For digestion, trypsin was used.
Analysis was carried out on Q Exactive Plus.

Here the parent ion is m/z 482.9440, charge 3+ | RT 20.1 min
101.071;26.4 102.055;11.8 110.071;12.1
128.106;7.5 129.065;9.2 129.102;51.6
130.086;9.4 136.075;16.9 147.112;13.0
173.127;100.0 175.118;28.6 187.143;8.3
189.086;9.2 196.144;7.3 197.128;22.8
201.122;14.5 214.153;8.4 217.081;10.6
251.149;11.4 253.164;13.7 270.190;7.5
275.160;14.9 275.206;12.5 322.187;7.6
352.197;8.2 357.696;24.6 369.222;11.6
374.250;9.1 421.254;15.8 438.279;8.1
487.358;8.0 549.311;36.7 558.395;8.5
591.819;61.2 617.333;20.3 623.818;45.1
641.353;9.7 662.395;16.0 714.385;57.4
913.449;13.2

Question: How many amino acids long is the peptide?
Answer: A total of 14 residues.

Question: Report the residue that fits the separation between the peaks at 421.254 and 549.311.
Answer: The residue matching the gap of 128.057 is glutamine (Q), residue mass 128.059.

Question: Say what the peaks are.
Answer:
immonium Q	101.071
immonium H	110.071
y1	175.118
b2	251.149
b5²⁺	275.160
b3	322.187
y7²⁺	357.696
y3	374.250
b4	421.254
b5	549.311
y6	617.333
b6	662.395
y7	714.385

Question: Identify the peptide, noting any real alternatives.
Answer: HLAVQLAPGADAKR (99%)

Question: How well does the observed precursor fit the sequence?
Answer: The calculated m/z equals 482.9440; accordingly, the error equals -0.1 ppm.

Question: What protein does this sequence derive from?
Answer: RNA helicase (PHATRDRAFT_27821, B7G0R3), residues 374 to 387.

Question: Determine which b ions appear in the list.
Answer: b2, b3, b4, b5 and b6.

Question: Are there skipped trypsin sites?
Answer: Yes, 1; the enzyme did not cut after K13.